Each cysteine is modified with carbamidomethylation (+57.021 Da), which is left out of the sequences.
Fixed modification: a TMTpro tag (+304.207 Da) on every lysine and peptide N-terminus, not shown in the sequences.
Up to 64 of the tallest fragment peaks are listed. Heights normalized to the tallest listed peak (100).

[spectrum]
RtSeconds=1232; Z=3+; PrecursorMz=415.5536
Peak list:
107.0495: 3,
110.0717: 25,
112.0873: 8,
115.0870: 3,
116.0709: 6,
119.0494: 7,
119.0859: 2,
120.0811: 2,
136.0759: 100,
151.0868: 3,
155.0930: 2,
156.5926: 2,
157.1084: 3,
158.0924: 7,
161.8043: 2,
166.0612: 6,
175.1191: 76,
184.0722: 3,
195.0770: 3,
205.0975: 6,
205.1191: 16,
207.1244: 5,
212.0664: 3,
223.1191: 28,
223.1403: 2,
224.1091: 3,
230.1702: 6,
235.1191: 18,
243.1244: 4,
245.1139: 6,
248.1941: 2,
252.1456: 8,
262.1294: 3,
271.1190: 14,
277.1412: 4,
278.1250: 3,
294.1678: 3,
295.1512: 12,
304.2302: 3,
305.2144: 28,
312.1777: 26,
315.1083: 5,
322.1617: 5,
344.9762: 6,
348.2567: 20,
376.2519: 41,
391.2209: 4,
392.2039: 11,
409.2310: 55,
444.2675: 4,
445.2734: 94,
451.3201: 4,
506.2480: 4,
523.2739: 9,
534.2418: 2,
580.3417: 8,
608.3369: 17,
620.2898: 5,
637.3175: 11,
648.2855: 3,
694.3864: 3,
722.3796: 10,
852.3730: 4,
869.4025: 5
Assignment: AS(-18.01)YNNPHR (confidence 90%)
Modified residues: dehydration on S2 | Chemical formula: C48[13C]7H82N16[15N]2O15 | Precursor mass error: +0.6 ppm | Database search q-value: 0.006 | Protein match: UV excision repair protein RAD23 homolog A (RAD23A, P54725) | Species: Homo sapiens | Order taken from the database: none
Peak assignments:
175.12 → y1
312.18 → y2
156.59 → y2++
409.23 → y3
205.12 → y3++
523.27 → y4
637.32 → y5
869.40 → y7
376.25 → b1
445.27 → b2
608.34 → b3
722.38 → b4
157.11 → y1-H2O
158.09 → y1-NH3
294.17 → y2-H2O
295.15 → y2-NH3
391.22 → y3-H2O
392.20 → y3-NH3
506.25 → y4-NH3
620.29 → y5-NH3
852.37 → y7-NH3
348.26 → a1
580.34 → a3
694.39 → a4
207.12 → internal-PH-CO
235.12 → internal-PH
110.07 → H immonium
112.09 → R-NH3 immonium
136.08 → Y immonium
305.21 → cleaved tag

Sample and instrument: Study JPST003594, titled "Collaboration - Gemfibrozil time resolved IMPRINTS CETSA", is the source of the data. This sample is of Homo sapiens origin. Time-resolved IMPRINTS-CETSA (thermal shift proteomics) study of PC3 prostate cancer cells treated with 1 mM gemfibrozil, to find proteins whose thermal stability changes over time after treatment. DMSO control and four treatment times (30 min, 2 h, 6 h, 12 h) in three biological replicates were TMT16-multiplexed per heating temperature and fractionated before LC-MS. Recorded for this sample: strain: PC3; fraction: 7. Proteins were cut into peptides with trypsin. The instrument was Q Exactive, and the fragmentation method was HCD.